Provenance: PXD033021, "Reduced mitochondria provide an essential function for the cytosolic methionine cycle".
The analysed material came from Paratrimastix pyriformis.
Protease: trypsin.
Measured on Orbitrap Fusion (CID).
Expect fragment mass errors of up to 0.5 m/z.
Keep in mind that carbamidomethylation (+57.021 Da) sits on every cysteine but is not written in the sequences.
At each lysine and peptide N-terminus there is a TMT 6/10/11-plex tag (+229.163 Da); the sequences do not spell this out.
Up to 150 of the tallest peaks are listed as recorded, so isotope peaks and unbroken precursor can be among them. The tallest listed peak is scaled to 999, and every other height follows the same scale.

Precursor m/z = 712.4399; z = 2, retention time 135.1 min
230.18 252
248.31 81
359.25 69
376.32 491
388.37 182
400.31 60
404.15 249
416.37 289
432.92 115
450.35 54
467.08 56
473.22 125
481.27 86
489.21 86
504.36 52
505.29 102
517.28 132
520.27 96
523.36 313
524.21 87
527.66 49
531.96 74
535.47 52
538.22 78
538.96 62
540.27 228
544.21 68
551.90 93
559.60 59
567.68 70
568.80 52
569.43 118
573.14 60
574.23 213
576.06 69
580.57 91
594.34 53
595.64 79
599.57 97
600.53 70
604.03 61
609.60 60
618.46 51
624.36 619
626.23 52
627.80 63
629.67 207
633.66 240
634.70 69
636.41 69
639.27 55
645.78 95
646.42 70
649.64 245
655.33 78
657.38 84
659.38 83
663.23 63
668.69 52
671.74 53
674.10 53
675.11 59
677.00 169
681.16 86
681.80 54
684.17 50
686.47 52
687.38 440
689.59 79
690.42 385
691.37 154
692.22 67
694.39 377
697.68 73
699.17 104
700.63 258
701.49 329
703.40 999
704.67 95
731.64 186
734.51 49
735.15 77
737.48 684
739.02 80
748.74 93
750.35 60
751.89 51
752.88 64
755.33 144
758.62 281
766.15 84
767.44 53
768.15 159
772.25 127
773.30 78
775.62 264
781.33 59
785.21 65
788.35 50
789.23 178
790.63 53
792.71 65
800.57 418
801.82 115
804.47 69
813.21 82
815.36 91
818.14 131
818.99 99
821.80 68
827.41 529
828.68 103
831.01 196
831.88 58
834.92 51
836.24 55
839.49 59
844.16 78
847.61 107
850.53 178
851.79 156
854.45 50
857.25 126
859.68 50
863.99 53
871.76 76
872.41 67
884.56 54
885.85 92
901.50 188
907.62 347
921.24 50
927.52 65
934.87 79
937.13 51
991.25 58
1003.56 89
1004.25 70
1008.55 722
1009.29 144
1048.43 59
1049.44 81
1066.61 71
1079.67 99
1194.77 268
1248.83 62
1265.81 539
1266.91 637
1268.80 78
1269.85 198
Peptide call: WTGLLTFK [confident, 99%]
Modifications: only the fixed ones | Calculated monoisotopic mass: 1422.8641 Da | Matched intensity: 30% | Backbone bonds with an ion: 7 of 7 | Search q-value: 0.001 | Taxon: Paratrimastix pyriformis | Measured neutral mass: 1422.865 Da | Termini: one end was not made by the enzyme
Peak annotations: y1-NH3 359.25 | y1 376.32 | b1 416.37 | y2-H2O or y7++ 505.29 | b2 517.28 | y2 523.36 | y2 M+1 524.21 | b3 574.23 | y3 624.36 | a4 659.38 | b4 687.38 | parent-H2O++ 703.40 | y4 737.48 | b5 800.57 | y5 850.53 | b6 901.50 | y6 907.62 | y7 1008.55